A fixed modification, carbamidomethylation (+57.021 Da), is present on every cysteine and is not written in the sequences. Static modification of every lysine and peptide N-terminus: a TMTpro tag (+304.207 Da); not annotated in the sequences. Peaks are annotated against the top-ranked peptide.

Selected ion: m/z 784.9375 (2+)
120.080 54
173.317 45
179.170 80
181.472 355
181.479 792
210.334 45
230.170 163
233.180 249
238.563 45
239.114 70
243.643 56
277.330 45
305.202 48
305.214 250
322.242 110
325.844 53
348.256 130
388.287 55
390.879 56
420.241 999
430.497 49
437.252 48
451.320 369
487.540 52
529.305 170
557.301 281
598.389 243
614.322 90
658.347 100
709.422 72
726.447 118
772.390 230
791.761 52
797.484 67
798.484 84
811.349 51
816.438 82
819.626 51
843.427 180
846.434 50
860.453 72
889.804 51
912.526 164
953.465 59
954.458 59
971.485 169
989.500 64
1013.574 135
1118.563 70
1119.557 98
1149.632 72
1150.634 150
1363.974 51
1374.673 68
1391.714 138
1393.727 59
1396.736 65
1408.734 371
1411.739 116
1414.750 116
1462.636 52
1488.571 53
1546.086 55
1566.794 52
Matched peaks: {"imm F": 120.080, "whole tag": 305.214, "b1+": 420.241, "y1+": 451.320, "a2+": 529.305, "b2+": 557.301, "y2+": 598.389, "b3+": 658.347, "y3-NH3+": 709.422, "y3+": 726.447, "b4+": 772.390, "y4+": 797.484, "b5+": 843.427, "b6-NH3+": 954.458, "b6+": 971.485, "b7+": 1118.563, "y7+": 1149.632}
Peptide call: DHTNAQFK - 99%
Modified residues: only the fixed ones
Molecular formula: C57[13C]14H111N15[15N]4O20
Monoisotopic mass: 1567.8604 Da
Share of listed intensity explained: 41%
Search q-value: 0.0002
Precursor neutral mass: 1567.860 Da
Stretches of unproven order: none

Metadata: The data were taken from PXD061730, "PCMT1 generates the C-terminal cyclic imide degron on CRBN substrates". The study's record names Homo sapiens and Mus musculus. Experimental condition: run type: fraction series; material: hippocampus; tmt channels: wild type and Crbn knockout mice (4 each); fraction: 4. Enzyme used for proteolysis: trypsin. How were the spectra acquired? On Orbitrap Eclipse, using HCD.